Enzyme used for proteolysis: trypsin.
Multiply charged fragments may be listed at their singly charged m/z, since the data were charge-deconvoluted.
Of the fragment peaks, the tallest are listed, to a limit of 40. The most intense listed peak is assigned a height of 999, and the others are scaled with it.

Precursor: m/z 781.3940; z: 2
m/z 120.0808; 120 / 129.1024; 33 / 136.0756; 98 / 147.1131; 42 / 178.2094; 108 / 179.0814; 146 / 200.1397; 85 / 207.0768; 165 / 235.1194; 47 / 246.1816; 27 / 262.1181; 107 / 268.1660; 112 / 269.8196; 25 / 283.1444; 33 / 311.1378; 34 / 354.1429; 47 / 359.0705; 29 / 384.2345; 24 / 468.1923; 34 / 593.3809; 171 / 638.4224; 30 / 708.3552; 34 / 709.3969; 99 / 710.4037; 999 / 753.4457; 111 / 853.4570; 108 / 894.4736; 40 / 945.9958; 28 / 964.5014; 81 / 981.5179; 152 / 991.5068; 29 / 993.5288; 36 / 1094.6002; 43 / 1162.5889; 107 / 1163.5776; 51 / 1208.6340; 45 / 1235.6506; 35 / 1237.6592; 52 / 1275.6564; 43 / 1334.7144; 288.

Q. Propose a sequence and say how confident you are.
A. [Carbamyl]-YFNLQEMPHIVK - 85%; or none of these - 15%

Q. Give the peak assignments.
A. 120.0808 = imm F | 129.1024 = y1-H2O | 136.0756 = imm Y | 147.1131 = y1 | 179.0814 = a1 | 207.0768 = b1 | 246.1816 = y2 | 354.1429 = b2 | 468.1923 = b3 | 593.3809 = y5 | 708.3552 = b11++ | 853.4570 = y7 | 964.5014 = y8-NH3 | 981.5179 = y8 | 1094.6002 = y9 | 1208.6340 = y10

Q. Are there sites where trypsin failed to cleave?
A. None.

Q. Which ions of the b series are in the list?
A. b1, b2, b3 and b11.

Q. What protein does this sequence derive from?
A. Cystathionine beta-synthase (LOC113504890, A0A7E5WSQ6, Trichoplusia ni), residues 17 to 28.

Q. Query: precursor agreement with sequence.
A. Theoretical m/z = 781.3952, thus error = -1.6 ppm.